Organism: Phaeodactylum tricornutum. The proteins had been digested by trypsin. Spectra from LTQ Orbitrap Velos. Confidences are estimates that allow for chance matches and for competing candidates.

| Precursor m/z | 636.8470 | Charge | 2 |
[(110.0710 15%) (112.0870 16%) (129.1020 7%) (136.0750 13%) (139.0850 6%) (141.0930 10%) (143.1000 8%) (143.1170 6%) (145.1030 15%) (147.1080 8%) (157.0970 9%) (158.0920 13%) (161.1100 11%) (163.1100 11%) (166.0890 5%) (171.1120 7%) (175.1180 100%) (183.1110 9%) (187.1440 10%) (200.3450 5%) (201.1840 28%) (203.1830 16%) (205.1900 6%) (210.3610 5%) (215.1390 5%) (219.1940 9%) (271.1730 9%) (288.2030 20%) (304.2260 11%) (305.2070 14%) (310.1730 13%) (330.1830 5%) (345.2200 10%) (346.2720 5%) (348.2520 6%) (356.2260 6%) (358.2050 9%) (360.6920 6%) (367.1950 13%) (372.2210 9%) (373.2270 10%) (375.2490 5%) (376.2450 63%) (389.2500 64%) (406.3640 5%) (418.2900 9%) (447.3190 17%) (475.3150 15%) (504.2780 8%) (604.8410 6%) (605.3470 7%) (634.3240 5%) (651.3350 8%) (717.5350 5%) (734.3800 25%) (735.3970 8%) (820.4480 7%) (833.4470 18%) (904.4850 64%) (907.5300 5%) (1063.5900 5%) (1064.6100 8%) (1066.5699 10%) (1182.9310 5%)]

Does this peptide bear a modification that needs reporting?
Yes, this peptide carries an iTRAQ 8-plex tag on the N-terminus and oxidation on M3.

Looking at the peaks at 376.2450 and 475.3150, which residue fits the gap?
It works out to 99.0700, which fits valine (V) (residue mass 99.0684).

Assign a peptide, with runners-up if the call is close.
(+304.21)-AVM(+15.99)FDTLR
Est. probability: 99%

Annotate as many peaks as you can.
- immonium R-NH3, 112.0870
- y1-NH3, 158.0920
- y1, 175.1180
- y2-NH3, 271.1730
- y2, 288.2030
- a1, 348.2520
- y3-NH3, 372.2210
- b1, 376.2450
- y3, 389.2500
- a2, 447.3190
- b2, 475.3150
- y4, 504.2780
- y5-NH3, 634.3240
- y5, 651.3350
- y6-CH4SO, 734.3800
- b5-CH4SO, 820.4480
- y7-CH4SO, 833.4470

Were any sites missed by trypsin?
No site was missed.